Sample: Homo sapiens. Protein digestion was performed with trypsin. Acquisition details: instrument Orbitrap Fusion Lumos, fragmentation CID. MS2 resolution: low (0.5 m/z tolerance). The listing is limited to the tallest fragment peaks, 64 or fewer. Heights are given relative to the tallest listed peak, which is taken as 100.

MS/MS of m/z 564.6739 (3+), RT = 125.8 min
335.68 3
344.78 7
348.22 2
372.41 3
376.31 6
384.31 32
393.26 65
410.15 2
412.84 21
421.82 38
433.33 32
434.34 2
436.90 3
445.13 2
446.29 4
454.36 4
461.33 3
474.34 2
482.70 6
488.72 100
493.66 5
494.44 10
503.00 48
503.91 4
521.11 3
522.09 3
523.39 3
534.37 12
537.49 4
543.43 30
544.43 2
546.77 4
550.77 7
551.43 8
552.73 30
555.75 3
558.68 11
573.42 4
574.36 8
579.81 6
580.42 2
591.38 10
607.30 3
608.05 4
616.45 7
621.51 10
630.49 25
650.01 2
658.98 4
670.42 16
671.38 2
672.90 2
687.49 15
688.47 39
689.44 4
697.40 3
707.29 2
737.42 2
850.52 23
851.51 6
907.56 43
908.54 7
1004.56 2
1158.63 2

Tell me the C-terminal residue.
Lysine, K.

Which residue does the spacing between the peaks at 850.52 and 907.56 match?
Observed difference: 57.04. Matching residue: glycine (G). Residue mass: 57.02.

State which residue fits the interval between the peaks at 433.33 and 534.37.
For a gap of 101.04, the match is threonine (T), with residue mass 101.05.

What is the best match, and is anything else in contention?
{"LPHLLLYGPPGTGK(+229.16)": "99%"}

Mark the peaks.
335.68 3 unknown
344.78 7 unknown
348.22 2 b3+
372.41 3 unknown
376.31 6 y1+
384.31 32 unknown
393.26 65 y6++
410.15 2 unknown
412.84 21 y7-H2O++
421.82 38 y7++
433.33 32 y2+
434.34 2 y2+ iso1
436.90 3 unknown
445.13 2 unknown
446.29 4 unknown
454.36 4 b8++
461.33 3 b4+
474.34 2 unknown
482.70 6 unknown
488.72 100 unknown
493.66 5 unknown
494.44 10 unknown
503.00 48 b9++
503.91 4 unknown
521.11 3 unknown
522.09 3 unknown
523.39 3 unknown
534.37 12 y3+
537.49 4 unknown
543.43 30 unknown
544.43 2 unknown
546.77 4 unknown
550.77 7 unknown
551.43 8 unknown
552.73 30 unknown
555.75 3 unknown
558.68 11 p-H2O+++
573.42 4 y4-H2O+
574.36 8 b5+
579.81 6 b11++
580.42 2 unknown
591.38 10 y4+
607.30 3 unknown
608.05 4 unknown
616.45 7 y10++
621.51 10 b12-H2O++
630.49 25 b12++
650.01 2 unknown
658.98 4 b13++
670.42 16 y5-H2O+
671.38 2 y5-H2O+ iso1
672.90 2 y11++
687.49 15 b6+
688.47 39 y5+
689.44 4 y5+ iso1
697.40 3 unknown
707.29 2 unknown
737.42 2 unknown
850.52 23 b7+
851.51 6 b7+ iso1
907.56 43 b8+
908.54 7 b8+ iso1
1004.56 2 b9+
1158.63 2 b11+

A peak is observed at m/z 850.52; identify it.
Ion: b7+. m/z: 850.52. Corresponds to the first 7 residues (LPHLLLY), charge 1+.

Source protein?
Replication factor C subunit 5 (RFC5, P40937), residues 53 to 66.

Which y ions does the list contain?
y1, y2, y3, y4, y5, y6, y7, y10 and y11.